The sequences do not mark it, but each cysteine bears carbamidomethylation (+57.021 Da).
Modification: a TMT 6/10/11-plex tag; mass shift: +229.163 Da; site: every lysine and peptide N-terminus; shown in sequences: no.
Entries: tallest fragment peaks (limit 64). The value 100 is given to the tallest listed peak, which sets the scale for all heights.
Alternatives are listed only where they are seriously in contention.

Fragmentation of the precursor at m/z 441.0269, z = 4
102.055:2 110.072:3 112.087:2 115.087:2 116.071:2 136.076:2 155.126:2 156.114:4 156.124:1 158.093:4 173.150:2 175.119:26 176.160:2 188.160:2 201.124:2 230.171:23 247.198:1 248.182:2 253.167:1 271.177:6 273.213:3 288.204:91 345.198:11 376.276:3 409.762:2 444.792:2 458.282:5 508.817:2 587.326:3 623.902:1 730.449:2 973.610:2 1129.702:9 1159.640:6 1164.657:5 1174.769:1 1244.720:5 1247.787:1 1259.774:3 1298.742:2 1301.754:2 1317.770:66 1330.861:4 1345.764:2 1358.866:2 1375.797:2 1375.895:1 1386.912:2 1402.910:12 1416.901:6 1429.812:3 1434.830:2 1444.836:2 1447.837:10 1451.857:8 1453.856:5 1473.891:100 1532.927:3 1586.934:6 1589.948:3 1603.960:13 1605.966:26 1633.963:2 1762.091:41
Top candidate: DIEGKKDIR
How sure: secure
Close rivals: n/a
Molecular formula: C69[13C]12H140N17[15N]3O22; Calculated monoisotopic mass: 1760.0765 Da; Mass error: +1.1 ppm; Bonds covered: 6 of 8; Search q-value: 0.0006; Protein: Dynamin-2 (DNM2, P50570); Protein positions: 241-249
Fragment annotation: 102.055 is imm. E, 112.087 is imm. R-NH3, 158.093 is y1-NH3, 175.119 is y1, 230.171 is tag ion, 271.177 is y2-NH3, 288.204 is y2, 345.198 is b1, 458.282 is b2, 587.326 is b3, 1174.769 is y6, 1330.861 is a6, 1358.866 is b6, 1416.901 is y8, 1473.891 is b7

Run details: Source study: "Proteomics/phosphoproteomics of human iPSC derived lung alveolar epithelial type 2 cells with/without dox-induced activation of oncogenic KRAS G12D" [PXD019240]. Taxon: Homo sapiens. Recorded for this sample: strain: iPSC line with NKX2-1 GFP and SFTPC tdTomato reporters; material: iPSC-derived alveolar epithelial type 2 cells; genotype: doxycycline-inducible KRAS G12D in AAVS1; extract: whole proteome; tmt mix: doxycycline vs vehicle. Digestion was done with trypsin. Instrument: Q Exactive HF-X. Multiply charged fragments may be listed at their singly charged m/z, since the data were charge-deconvoluted.